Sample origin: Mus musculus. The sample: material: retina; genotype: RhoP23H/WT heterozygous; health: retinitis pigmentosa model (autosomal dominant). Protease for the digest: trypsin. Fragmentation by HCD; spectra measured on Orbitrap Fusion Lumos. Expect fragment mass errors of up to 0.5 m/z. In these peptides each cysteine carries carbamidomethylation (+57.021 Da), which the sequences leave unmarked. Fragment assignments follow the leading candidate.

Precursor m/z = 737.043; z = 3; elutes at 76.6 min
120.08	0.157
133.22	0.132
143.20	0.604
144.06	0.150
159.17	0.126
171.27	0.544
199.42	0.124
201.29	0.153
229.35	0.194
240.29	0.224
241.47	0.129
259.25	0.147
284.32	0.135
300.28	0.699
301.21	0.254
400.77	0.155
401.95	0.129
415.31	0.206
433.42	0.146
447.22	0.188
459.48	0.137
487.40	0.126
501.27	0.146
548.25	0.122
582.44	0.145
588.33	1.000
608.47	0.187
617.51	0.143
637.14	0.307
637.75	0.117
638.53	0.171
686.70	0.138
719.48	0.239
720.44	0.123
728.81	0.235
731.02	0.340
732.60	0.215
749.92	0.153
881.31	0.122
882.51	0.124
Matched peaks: no assignments
Putative IDs: no confident match
Observed mass: 2208.107 Da